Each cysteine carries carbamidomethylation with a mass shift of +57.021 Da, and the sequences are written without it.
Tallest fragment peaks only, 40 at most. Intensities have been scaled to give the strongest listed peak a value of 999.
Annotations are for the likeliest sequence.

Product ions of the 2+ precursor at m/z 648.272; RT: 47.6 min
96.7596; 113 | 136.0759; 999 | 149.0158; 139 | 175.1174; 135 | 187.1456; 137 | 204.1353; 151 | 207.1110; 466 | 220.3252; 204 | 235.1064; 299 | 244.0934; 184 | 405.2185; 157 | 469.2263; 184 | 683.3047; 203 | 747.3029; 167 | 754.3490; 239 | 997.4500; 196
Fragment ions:
ion	m/z
imm. Y	136.0759
y1	175.1174
a2	207.1110
b2	235.1064
internal-DQ	244.0934
y3	469.2263
y5	747.3029
y6-64	754.3490
Hits:
- YADQAYDFM[+15.9949]R (prob. 0.90)
PTMs: oxidation on M9 | Monoisotopic mass: 1294.5288 Da | Intensity explained: 67% | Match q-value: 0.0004 | Protein: Small ribosomal subunit protein uS2 (rpsB, Q97N56) | Residues: 49-58 | Taxon: Streptococcus pneumoniae | Residues the ladder does not order: Y1-A2, D3-A5, Y6-D7, F8-M9

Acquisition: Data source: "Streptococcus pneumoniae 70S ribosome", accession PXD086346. Taxon: Streptococcus pneumoniae TIGR4. Proteolytic enzyme: trypsin. Source instrument: Q Exactive HF.